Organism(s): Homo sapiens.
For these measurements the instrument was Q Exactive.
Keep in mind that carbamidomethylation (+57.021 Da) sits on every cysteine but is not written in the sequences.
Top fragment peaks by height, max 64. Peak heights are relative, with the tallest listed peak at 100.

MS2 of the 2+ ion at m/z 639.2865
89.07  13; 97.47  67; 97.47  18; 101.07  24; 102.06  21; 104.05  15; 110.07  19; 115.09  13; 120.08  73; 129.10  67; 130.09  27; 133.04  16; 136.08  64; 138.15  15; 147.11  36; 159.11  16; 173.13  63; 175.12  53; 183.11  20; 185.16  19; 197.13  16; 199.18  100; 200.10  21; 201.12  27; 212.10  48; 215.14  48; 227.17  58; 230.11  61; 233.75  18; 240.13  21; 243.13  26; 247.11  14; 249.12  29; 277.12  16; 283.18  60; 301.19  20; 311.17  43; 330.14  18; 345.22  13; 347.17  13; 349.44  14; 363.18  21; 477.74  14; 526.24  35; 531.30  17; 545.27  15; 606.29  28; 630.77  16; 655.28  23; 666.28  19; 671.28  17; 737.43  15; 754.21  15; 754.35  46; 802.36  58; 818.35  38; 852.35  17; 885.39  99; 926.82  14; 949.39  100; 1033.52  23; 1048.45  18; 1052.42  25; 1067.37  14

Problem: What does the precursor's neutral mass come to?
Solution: 1276.558 Da [(m/z − 1.00728) × 2].

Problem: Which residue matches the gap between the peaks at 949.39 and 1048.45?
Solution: The interval measures 99.06 and matches valine (V), residue mass 99.07.

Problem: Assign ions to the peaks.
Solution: 101.07 a2 | 102.06 immonium E | 104.05 immonium M | 120.08 immonium F | 136.08 immonium Y | 175.12 y1 | 212.10 b3-H2O | 230.11 b3 | 311.17 b4-H2O | 363.18 y3 | 526.24 y4 | 630.77 parent-NH3++ | 655.28 y5 | 802.36 y6 | 885.39 y7-CH4SO | 949.39 y7 | 1048.45 y8

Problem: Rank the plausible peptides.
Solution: AGTVM(ox)FEYGMR, 98%